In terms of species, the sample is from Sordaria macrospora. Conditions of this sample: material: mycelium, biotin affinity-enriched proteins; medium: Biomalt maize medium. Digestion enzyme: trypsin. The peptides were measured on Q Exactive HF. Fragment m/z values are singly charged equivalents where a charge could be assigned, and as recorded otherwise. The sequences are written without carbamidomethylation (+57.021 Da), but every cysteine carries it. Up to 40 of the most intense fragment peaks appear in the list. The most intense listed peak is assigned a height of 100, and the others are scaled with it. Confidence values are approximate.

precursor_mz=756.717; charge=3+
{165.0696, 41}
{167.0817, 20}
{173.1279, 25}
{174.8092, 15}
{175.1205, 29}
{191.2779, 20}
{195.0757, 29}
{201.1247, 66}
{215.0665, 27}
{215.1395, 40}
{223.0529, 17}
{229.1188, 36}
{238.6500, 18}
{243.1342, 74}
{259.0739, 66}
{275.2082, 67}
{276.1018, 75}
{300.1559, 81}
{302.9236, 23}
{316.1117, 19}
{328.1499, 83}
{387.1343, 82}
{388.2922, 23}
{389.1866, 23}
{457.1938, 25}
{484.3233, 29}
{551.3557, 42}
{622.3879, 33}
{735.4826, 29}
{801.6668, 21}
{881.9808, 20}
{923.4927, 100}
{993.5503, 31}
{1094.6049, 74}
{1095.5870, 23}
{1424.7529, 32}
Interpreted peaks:
275.21,y2
388.29,y3
551.36,y4
622.39,y5
735.48,y6
1094.60,y9
215.07,b2
328.15,b3
457.19,b4
300.16,a3
389.19,int. M(ox)QI
Sequence: (fo)-ADLEM(ox)QIESLTEELAYLKK - good, 90%
Bonds covered: 9 of 18
Species: Homo sapiens